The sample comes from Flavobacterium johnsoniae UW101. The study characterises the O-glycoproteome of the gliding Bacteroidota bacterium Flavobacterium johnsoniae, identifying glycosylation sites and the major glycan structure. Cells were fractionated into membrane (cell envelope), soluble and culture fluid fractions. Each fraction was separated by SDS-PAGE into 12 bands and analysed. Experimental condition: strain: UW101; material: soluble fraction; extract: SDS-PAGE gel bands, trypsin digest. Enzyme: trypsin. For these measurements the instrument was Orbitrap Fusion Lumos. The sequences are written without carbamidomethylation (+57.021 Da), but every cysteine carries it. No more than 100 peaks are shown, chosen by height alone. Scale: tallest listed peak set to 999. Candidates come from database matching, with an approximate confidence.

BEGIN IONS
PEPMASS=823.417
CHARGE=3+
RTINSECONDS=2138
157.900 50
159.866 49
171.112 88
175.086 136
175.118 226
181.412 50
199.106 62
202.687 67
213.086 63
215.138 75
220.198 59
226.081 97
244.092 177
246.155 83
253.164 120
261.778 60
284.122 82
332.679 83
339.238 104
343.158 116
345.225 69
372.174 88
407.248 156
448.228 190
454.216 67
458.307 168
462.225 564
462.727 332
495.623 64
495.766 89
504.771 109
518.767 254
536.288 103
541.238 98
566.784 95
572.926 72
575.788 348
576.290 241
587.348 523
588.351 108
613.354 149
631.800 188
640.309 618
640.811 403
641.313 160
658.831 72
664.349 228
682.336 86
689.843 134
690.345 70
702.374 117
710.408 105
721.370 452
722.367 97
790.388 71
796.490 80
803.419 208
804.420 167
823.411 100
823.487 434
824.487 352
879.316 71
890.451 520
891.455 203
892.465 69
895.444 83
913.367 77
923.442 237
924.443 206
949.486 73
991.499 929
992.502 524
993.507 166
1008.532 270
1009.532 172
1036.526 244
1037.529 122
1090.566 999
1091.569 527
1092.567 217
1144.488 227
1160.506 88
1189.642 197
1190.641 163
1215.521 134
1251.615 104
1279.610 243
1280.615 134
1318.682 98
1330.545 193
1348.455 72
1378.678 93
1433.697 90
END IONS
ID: IRHEQGW[Oxidation]INEVVTSTDELVAR 0.90
Modified residues: oxidation on W7; Intensity explained: 76%; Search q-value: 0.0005; Protein: Urocanate hydratase (hutU, A5FIN3); Protein positions: 276-296; Taxon: Flavobacterium johnsoniae; Residues the ladder does not order: I1-H3
Interpreted peaks: y10 (1090.566), y9 (991.499), b10++ (640.309), b7++ (462.225), y10 M+1 (1091.569), y9 M+1 (992.502), y5 (587.348), y8 (890.451), b6 (721.370), b10++ M+1 (640.811), b9++ (575.788), b7++ M+1 (462.727), a8 (1008.532), b8++ (518.767), b8 (1036.526), b10 (1279.610), b9++ M+1 (576.290), b7 (923.442), b5 (664.349), y1 (175.118), y10 M+2 (1092.567), y7 (803.419), b7 M+1 (924.443), y8 M+1 (891.455), y11 (1189.642), b10-NH3++ (631.800), int(NE) (244.092), a8 M+1 (1009.532), y4 (458.307), y7 M+1 (804.420), y9 M+2 (993.507), y11 M+1 (1190.641), b10++ M+2 (641.313), b3 (407.248), b10 M+1 (1280.615), b11++ (689.843), b8 M+1 (1037.529), b2-NH3 (253.164), y6 (702.374), int(NEV) (343.158), y5 M+1 (588.351), a10 (1251.615), b4 (536.288), y12 (1318.682), int(NE-H2O) (226.081), b6 M+1 (722.367), b9-H2O++ (566.784), b11 (1378.678), int(VA) (171.112), y2 (246.155), a7 (895.444), b5++ (332.679), b11++ M+1 (690.345), y3 (345.225), y8 M+2 (892.465)